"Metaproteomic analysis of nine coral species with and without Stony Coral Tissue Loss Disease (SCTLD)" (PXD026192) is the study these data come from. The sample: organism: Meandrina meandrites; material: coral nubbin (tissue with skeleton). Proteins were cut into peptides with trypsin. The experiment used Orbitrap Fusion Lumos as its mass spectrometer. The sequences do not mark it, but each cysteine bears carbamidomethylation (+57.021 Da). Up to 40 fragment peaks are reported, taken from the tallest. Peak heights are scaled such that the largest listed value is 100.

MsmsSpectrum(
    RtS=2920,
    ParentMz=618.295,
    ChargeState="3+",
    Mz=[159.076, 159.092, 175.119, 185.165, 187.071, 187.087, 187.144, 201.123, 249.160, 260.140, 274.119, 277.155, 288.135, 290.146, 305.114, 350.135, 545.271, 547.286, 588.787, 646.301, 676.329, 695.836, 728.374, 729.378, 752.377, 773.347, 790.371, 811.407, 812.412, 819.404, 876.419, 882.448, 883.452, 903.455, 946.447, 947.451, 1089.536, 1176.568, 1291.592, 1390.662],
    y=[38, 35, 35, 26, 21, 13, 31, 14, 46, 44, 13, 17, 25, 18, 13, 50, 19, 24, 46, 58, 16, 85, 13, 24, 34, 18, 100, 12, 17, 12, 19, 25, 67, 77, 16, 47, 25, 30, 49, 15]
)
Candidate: DAYIVDSWINEKEDR
How sure: very strong, 99%
Chemical formula: C81H121N21O29; Intensity explained: 68%; Cleavages seen: 12 of 14; Residues the ladder does not order: D1-A2, K12-E13
Marked peaks:
159.076 a2
159.092 imm W
175.119 y1
187.071 b2
249.160 int YI-CO
274.119 int SW
277.155 int YI
290.146 y2
350.135 b3
545.271 y8^2+
547.286 y4
588.787 y9^2+
646.301 y10^2+
676.329 y5
695.836 y11^2+
752.377 y12^2+
773.347 y6-NH3
790.371 y6
903.455 y7
1089.536 y8
1176.568 y9
1291.592 y10
1390.662 y11